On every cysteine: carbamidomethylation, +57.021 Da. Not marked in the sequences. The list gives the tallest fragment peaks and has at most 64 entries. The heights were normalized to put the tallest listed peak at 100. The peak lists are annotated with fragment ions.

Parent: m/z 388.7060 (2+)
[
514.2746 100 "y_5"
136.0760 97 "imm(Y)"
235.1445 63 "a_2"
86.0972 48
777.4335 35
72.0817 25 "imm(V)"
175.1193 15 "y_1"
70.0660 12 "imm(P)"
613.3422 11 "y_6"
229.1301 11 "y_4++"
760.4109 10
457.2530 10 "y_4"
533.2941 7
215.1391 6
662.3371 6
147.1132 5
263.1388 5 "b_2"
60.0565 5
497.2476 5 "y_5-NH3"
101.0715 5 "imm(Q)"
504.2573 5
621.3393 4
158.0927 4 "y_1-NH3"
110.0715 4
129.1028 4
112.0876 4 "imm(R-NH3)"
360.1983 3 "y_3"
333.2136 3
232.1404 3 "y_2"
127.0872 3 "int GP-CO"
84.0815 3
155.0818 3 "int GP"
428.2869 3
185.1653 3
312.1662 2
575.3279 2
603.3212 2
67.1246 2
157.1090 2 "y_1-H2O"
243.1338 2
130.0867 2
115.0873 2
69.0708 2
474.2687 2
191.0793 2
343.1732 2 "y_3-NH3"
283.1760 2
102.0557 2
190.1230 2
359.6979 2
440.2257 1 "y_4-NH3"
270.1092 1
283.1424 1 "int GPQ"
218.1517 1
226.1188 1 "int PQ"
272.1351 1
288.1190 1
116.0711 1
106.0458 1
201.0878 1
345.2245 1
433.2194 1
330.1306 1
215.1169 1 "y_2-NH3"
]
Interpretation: YVGPQGR, 0.99
Modified residues: none
Calculated mass: 775.3977 Da
Mass error: -0.3 ppm
Bond coverage: 6 of 6
From protein: Transketolase (tkt, A0ABY3Z9W4)
Location: 646-652
Neutral mass: 775.397 Da
Order not shown by the fragments: none

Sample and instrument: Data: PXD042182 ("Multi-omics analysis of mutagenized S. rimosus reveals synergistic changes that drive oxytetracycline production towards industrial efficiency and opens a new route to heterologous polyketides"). Sample source (organism): Streptomyces rimosus subsp. rimosus. Experimental condition: material: cells. The proteins were cleaved with trypsin. The instrument used was Q Exactive HF. Charge deconvolution was applied to those fragments whose charge was readable.